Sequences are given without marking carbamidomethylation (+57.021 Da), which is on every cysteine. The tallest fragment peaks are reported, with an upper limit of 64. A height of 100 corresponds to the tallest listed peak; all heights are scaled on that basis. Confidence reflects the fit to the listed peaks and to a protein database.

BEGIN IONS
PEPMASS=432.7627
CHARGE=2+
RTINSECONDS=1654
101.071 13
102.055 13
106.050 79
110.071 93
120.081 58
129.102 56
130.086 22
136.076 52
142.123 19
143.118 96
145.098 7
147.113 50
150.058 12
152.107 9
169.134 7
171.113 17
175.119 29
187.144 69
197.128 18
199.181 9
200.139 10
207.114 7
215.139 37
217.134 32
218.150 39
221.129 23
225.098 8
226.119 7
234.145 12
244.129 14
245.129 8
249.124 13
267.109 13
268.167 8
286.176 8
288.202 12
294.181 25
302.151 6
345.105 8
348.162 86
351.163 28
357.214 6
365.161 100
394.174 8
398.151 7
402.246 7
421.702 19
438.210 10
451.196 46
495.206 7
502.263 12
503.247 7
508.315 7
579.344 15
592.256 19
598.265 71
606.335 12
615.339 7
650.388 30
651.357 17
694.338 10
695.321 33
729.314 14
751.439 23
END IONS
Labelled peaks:
  120.081 imm(F)
  129.102 y1-H2O
  130.086 y1-NH3
  147.113 y1
  187.144 a2
  197.128 b2-H2O
  215.139 b2
  226.119 internal-TAA-H2O
  244.129 internal-TAA
  268.167 b3-H2O
  286.176 b3
  294.181 y2
  357.214 b4
  508.315 y4
  650.388 y6
  751.439 y7
Matches:
#1 LTAATLFK	firm, 99%
Molecular formula: C41H69N9O11; Precursor mass error: -0.9 ppm; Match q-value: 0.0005; Taxon: Homo sapiens; Observed mass: 863.511 Da; Termini: one end was not made by the enzyme; Order not shown by the fragments: T5-L6

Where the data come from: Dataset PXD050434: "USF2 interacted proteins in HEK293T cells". The biological material was derived from Homo sapiens. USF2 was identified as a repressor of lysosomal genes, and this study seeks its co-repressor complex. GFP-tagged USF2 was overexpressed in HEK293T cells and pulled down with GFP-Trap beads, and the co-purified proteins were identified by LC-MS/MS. Sample details: strain: HEK293T; material: cells; genotype: overexpression of GFP-USF2; treatment: GFP-Trap pull-down (bait GFP-USF2); extract: GFP-Trap eluate. The digesting enzyme was trypsin. How were the spectra acquired? On Orbitrap Exploris 240, using HCD.